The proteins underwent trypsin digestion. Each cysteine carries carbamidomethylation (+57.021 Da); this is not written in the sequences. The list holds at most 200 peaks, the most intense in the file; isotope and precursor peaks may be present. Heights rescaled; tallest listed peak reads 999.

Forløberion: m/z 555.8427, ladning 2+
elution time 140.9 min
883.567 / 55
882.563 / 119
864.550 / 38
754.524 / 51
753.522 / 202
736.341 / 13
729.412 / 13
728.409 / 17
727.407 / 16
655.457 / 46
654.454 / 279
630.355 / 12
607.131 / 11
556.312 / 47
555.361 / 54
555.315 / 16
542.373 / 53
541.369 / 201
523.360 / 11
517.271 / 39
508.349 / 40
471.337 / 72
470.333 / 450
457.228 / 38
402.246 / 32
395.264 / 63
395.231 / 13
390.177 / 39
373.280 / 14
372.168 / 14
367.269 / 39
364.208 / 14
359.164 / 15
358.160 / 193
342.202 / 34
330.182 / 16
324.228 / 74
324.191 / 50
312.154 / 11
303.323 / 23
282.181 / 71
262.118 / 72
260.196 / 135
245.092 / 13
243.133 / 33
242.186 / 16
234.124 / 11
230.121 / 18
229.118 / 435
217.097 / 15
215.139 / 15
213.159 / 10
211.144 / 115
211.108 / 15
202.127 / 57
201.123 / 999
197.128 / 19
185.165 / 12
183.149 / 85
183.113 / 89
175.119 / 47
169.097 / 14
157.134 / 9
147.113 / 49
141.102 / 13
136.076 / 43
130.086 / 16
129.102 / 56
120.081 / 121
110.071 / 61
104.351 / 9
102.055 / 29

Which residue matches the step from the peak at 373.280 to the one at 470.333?
A gap of 97.053 fits proline (P), residue mass 97.053.

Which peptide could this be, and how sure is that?
DLEVLAPILK
Match confidence: 0.99

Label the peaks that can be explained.
147.113 → y1
260.196 → y2
373.280 → y3
470.333 → y4
541.369 → y5
654.454 → y6
753.522 → y7
882.563 → y8
229.118 → b2
358.160 → b3
457.228 → b4
129.102 → y1-H2O
130.086 → y1-NH3
242.186 → y2-H2O
864.550 → y8-H2O
211.108 → b2-H2O
201.123 → a2
141.102 → int AP-CO
169.097 → int AP
183.149 → int PI-CO
185.165 → int VL-CO
211.144 → int PI
213.159 → int VL
215.139 → int LE-CO
243.133 → int LE
282.181 → int LAP
324.191 → int LEV-H2O
324.228 → int PIL
342.202 → int LEV
395.264 → int LAPI
102.055 → imm. E
202.127 → a2 isotope
230.121 → b2 isotope
359.164 → b3 isotope
471.337 → y4 isotope
542.373 → y5 isotope
655.457 → y6 isotope
754.524 → y7 isotope
883.567 → y8 isotope